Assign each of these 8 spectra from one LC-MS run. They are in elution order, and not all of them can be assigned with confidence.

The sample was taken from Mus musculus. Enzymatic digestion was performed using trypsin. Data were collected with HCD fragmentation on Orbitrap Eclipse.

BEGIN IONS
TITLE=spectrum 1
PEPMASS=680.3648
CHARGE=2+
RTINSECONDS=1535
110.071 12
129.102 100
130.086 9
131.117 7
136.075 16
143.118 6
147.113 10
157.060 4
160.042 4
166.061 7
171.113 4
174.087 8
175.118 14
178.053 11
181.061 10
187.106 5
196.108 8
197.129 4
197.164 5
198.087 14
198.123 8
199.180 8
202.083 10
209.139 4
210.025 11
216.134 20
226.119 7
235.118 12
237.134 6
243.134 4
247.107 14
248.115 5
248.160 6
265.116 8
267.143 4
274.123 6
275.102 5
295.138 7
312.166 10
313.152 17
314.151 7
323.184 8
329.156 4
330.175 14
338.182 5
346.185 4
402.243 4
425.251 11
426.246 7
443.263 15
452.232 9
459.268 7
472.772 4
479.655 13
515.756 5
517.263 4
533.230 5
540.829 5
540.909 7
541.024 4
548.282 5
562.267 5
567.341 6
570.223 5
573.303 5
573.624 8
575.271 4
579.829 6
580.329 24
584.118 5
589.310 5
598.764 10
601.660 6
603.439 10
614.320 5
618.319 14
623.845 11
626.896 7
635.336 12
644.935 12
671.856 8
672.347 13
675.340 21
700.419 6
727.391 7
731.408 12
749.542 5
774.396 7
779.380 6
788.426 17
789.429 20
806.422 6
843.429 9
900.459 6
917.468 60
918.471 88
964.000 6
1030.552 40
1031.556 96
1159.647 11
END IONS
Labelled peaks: a2 = 174.09; y1 = 175.12; b2 = 202.08; b3-H2O = 312.17; b3-NH3 = 313.15; b3 = 330.18; y3 = 402.24; b4-H2O = 425.25; b4 = 443.26; y9^2+ = 579.83; prec-NH3^2+ = 671.86; y5 = 675.34; y6 = 788.43; y7 = 917.47; y8 = 1030.55
Interpretation: NSKIEISE[Carbamidomethyl]LNR (confidence 20%); NSKIE[Carbamidomethyl]ISELNR (confidence 15%)

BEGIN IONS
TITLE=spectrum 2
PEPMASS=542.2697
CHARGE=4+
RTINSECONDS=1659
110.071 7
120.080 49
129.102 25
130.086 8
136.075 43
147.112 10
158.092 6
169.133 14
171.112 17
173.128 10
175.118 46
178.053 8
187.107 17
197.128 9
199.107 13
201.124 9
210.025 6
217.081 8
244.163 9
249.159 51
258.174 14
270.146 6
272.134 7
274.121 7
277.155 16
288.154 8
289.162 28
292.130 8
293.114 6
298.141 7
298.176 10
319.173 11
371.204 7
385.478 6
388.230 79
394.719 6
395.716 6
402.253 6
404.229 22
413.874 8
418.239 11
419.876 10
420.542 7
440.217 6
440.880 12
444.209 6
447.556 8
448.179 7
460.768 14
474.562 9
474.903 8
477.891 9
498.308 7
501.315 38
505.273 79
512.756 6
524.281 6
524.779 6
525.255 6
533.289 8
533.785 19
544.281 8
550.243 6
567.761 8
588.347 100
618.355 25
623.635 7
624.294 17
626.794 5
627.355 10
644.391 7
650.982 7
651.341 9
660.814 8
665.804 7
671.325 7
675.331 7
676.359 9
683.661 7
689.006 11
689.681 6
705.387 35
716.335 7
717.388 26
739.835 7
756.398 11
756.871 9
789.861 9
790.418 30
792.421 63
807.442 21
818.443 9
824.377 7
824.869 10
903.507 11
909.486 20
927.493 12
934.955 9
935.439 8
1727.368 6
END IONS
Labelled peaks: y1-NH3 = 158.09; a2 = 171.11; y1 = 175.12; b2 = 199.11; y2-NH3 = 272.13; y2 = 289.16; b3 = 298.18; y3-NH3 = 371.20; y3 = 388.23; y4 = 501.32; y5 = 588.35; y15^3+ = 623.64; b11-H2O^2+ = 665.80; y17^3+ = 689.01; b12-H2O^2+ = 716.34; y6 = 717.39; b13^2+ = 789.86; y7 = 818.44; b14-H2O^2+ = 824.38; b14-NH3^2+ = 824.87; y15^2+ = 934.96
Interpretation: TPVSEK[Carboxymethyl]VTKC[Carbamidomethyl]C[Carbamidomethyl]TESLVNR (confidence 60%); TPVSEKVTK[Carboxymethyl]C[Carbamidomethyl]C[Carbamidomethyl]TESLVNR (confidence 10%)

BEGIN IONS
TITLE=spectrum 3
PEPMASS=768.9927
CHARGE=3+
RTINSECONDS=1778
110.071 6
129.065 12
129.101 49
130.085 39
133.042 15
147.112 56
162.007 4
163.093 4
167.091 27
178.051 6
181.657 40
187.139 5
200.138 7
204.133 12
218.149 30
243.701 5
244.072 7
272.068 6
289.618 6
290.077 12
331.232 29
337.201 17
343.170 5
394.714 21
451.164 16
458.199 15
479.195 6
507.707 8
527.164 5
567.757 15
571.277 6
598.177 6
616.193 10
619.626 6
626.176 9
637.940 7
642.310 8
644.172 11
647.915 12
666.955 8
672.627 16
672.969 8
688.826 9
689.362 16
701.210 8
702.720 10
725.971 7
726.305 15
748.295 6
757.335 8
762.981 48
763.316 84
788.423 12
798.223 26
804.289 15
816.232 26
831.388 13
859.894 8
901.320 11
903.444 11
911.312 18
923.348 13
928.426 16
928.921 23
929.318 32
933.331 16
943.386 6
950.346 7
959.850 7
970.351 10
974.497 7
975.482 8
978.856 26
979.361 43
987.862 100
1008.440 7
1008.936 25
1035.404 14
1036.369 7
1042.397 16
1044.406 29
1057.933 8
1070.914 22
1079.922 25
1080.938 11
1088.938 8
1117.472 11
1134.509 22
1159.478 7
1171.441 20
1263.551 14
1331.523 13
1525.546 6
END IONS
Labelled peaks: imm. H = 110.07; y1-H2O = 129.10; y1-NH3 = 130.09; imm. C(cam) = 133.04; y1 = 147.11; y2-H2O = 200.14; y2 = 218.15; b2-H2O = 272.07; b2 = 290.08; y3 = 331.23; y6^2+ = 337.20; int(DRA) = 343.17; y7^2+ = 394.71; int(ADDR) = 458.20; int(C[Carbamidomethyl]H[Carbamidomethyl]GD) = 527.16; y10^2+ = 567.76; b4-H2O = 626.18; y17^3+ = 672.63; y12^2+ = 688.83; b5 = 701.21; y18^3+ = 725.97; y18^3+ isotope = 726.31; prec-H2O^3+ = 762.98; prec-NH3^3+ = 763.32; y7 = 788.42; b6-H2O = 798.22; b6 = 816.23; y15^2+ = 831.39; a7 = 901.32; y8 = 903.44; b7-H2O = 911.31; y16^2+ = 928.43; y16^2+ isotope = 928.92; b7 = 929.32; b16-H2O^2+ = 978.86; b16-NH3^2+ = 979.36; b16^2+ = 987.86; y17^2+ = 1008.44; b17-H2O^2+ = 1035.40; b8 = 1042.40; b17^2+ = 1044.41; b18-H2O^2+ = 1070.91; b18^2+ = 1079.92; y10-NH3 = 1117.47; y10 = 1134.51; b9 = 1171.44; y11 = 1263.55
Interpretation: EC[Carbamidomethyl]C[Carbamidomethyl]H[Carbamidomethyl]GDLLEC[Carbamidomethyl]ADDRADLAK (confidence 50%); EC[Carbamidomethyl]C[Carbamidomethyl]HGD[Carbamidomethyl]LLEC[Carbamidomethyl]ADDRADLAK (confidence 25%)

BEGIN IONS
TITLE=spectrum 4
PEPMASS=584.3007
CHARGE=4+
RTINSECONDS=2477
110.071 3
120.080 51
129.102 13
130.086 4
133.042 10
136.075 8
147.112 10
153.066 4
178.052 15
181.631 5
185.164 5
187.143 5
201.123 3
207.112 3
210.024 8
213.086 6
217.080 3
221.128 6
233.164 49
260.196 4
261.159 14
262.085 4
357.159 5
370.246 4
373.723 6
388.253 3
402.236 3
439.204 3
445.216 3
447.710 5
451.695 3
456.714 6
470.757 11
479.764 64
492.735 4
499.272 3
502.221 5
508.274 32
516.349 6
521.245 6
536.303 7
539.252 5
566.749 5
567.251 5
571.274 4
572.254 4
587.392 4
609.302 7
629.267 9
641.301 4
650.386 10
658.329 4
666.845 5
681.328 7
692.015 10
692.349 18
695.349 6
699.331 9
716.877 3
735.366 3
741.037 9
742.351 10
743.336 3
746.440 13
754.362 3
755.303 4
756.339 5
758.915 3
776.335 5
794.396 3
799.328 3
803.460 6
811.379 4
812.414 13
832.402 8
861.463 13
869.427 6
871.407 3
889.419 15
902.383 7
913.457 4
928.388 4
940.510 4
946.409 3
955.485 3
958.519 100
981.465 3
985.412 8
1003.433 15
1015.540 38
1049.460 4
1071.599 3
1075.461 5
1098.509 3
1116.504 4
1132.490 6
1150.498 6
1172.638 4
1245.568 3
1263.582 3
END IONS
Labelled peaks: imm. H = 110.07; imm. F = 120.08; y1-H2O = 129.10; y1-NH3 = 130.09; imm. C(cam) = 133.04; y1 = 147.11; int(PD) = 213.09; int(DT) = 217.08; a2 = 233.16; y2 = 260.20; b2 = 261.16; int(C[Carbamidomethyl]T) = 262.09; y3-H2O = 370.25; y6^2+ = 373.72; y3 = 388.25; b7^2+ = 445.22; y8-H2O^2+ = 470.76; y8^2+ = 479.76; y4 = 516.35; y9^2+ = 536.30; int(PDTEK) = 571.27; y15^3+ = 609.30; y16^3+ = 658.33; y11^2+ = 666.85; y17^3+ = 692.02; y17^3+ isotope = 692.35; int(PDTEKQ) = 699.33; y18^3+ = 741.04; y6 = 746.44; y7 = 861.46; b7-H2O = 871.41; b7 = 889.42; y15^2+ = 913.46; y8-H2O = 940.51; y8 = 958.52; y9 = 1071.60; y10 = 1172.64; b10-H2O = 1245.57; b10 = 1263.58
Interpretation: LFTFH[Carbamidomethyl]ADIC[Carbamidomethyl]TLPDTEKQIK (confidence 45%); LFTFHAD[Carbamidomethyl]IC[Carbamidomethyl]TLPDTEKQIK (confidence 30%)

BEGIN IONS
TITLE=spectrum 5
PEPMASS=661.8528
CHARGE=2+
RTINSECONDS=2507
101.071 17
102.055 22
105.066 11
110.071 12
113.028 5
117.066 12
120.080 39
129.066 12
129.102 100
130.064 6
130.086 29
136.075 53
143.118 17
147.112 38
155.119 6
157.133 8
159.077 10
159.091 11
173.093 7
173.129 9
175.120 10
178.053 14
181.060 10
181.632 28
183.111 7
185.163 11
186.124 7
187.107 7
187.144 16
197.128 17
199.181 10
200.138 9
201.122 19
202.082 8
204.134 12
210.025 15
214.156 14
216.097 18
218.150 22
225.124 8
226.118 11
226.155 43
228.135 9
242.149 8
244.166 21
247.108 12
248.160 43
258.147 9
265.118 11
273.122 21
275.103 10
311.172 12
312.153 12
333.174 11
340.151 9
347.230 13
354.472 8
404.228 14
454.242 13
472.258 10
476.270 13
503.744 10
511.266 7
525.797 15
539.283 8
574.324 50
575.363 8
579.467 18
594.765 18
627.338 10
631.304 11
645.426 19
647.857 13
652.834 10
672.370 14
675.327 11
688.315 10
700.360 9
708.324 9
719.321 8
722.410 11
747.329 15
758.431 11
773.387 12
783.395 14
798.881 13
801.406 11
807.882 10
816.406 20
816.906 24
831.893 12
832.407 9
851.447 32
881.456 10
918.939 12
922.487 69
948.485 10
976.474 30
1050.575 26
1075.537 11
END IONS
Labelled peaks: imm. E = 102.06; imm. F = 120.08; y1-H2O = 129.10; y1-NH3 = 130.09; y1 = 147.11; y2 = 248.16; b2 = 273.12; y3 = 347.23; b4-H2O = 454.24; b4 = 472.26; y4 = 476.27; y9^2+ = 525.80; y10^2+ = 574.32; int(PKAEFV) = 672.37; y6 = 722.41; y7 = 851.45; y8 = 922.49; a8 = 948.49; b8 = 976.47; y9 = 1050.58; b9 = 1075.54
Interpretation: [Formyl]-FPKAEFVEVTK (confidence 80%)

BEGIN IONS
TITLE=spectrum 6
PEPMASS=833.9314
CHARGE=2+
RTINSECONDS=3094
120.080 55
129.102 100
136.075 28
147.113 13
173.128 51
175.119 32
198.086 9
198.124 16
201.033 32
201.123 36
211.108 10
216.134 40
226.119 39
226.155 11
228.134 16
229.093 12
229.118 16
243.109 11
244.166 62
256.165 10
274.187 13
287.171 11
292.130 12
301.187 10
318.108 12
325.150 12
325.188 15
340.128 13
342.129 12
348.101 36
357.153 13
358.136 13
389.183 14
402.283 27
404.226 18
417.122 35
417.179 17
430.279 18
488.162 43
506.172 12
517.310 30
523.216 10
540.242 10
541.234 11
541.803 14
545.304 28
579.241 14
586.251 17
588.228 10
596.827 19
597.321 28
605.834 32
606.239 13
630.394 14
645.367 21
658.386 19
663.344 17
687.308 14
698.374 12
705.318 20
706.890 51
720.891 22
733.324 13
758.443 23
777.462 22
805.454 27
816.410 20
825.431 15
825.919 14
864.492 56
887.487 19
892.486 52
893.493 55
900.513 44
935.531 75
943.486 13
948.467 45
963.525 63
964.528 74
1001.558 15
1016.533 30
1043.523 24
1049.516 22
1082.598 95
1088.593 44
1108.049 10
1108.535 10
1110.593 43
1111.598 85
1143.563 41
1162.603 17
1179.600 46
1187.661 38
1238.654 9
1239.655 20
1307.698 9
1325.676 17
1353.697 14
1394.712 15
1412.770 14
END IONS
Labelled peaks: no ion series assigned
Interpretation: not identified

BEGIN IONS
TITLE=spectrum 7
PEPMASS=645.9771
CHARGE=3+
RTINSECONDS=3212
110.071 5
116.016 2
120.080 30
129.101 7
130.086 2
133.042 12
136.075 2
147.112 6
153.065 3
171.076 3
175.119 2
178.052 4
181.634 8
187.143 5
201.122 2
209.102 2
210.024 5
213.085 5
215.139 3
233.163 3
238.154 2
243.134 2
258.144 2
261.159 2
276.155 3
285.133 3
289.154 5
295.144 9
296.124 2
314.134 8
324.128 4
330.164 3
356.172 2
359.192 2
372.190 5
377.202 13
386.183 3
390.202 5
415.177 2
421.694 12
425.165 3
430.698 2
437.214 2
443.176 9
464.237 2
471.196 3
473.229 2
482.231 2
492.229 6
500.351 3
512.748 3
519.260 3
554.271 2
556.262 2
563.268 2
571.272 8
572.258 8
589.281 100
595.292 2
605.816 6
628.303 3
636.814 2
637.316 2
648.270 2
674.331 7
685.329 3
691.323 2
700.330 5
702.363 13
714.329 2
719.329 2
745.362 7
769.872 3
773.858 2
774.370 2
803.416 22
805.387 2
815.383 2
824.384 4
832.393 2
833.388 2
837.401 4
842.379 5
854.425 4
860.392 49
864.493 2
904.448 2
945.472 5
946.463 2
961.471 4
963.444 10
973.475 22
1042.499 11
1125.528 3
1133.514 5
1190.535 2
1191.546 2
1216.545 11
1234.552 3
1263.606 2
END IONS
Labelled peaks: imm. H = 110.07; imm. F = 120.08; y1-H2O = 129.10; y1-NH3 = 130.09; imm. C(cam) = 133.04; y1 = 147.11; int(TL-CO) = 187.14; int(HA) = 209.10; int(PD) = 213.09; int(TL) = 215.14; y2-H2O = 258.14; a2 = 261.16; y2 = 276.16; int(FH) = 285.13; b2 = 289.15; y5^2+ = 295.14; int(PDT-H2O) = 296.12; int(PDT) = 314.13; int(HAD) = 324.13; int(FHA) = 356.17; y3-H2O = 359.19; b3-H2O = 372.19; y3 = 377.20; int(TFH) = 386.18; b3 = 390.20; b7-H2O^2+ = 421.69; b7^2+ = 430.70; int(HADI) = 437.21; int(PDTE) = 443.18; int(FHAD) = 471.20; y8^2+ = 482.23; y4 = 492.23; b4-H2O = 519.26; y5-H2O = 571.27; y5-NH3 = 572.26; y5 = 589.28; b5 = 674.33; y6-NH3 = 685.33; y12-H2O^2+ = 691.32; y12^2+ = 700.33; y6 = 702.36; b6 = 745.36; y13^2+ = 773.86; y7 = 803.42; y14-H2O^2+ = 815.38; y14^2+ = 824.38; a7 = 832.39; b7-H2O = 842.38; b7 = 860.39; y8 = 963.44; b8 = 973.48; b9 = 1133.51; y10 = 1191.55; b10-H2O = 1216.55; b10 = 1234.55
Interpretation: [Formyl]-LFTFHADIC[Carbamidomethyl]TLPDTEK (confidence 85%)
Error: +0.5 ppm | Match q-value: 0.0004 | Protein match: Albumin (ALB, P02769) | Location: 529-544 | Organism: Bos taurus

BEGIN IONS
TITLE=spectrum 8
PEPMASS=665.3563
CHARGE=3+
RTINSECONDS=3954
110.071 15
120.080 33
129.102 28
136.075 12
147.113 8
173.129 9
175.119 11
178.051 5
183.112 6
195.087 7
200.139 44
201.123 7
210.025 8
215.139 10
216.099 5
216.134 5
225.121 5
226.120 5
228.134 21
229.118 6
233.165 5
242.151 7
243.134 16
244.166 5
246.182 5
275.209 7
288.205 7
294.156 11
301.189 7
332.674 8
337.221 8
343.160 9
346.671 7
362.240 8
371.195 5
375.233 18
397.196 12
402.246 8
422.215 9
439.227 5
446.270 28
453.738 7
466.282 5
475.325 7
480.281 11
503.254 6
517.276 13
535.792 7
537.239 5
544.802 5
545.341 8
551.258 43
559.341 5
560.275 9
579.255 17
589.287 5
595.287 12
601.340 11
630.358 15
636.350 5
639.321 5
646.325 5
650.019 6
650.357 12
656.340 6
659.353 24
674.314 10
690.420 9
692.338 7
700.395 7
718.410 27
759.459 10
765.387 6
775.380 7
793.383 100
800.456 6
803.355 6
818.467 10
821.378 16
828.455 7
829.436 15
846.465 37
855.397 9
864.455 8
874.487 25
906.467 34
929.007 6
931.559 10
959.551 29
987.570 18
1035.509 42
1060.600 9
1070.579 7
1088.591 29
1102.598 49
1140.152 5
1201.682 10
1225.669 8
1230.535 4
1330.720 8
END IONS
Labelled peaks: imm. H = 110.07; y1-H2O = 129.10; y1 = 147.11; int(LS-CO) = 173.13; int(LS-H2O) = 183.11; b2 = 195.09; int(VQ-CO) = 200.14; int(LS) = 201.12; int(EL-CO) = 215.14; int(SK) = 216.13; int(EL-H2O) = 225.12; int(VQ) = 228.13; int(LQ) = 242.15; int(EL) = 243.13; y2 = 275.21; b3 = 294.16; b6^2+ = 332.67; y3 = 362.24; int(QEL) = 371.20; b7^2+ = 397.20; b4 = 422.22; b8^2+ = 453.74; y4 = 475.33; y8^2+ = 480.28; y9-H2O^2+ = 535.79; y9^2+ = 544.80; b5 = 551.26; y10^2+ = 601.34; b6-H2O = 646.33; prec-H2O^3+ = 659.35; y6-H2O = 700.40; y6 = 718.41; a7 = 765.39; b7-H2O = 775.38; b7 = 793.38; y7-H2O = 828.46; y7-NH3 = 829.44; y7 = 846.47; b8 = 906.47; y16^2+ = 929.01; y8 = 959.55; b9 = 1035.51; y9-H2O = 1070.58; y9 = 1088.59; y10 = 1201.68; y11 = 1330.72
Interpretation: HGVQELEIELQS[Formyl]QLSKK (confidence 85%)
Error: -0.5 ppm | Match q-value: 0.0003 | Protein match: Keratin, type I cytoskeletal 9 (KRT9, P35527) | Location: 375-391 | Organism: Homo sapiens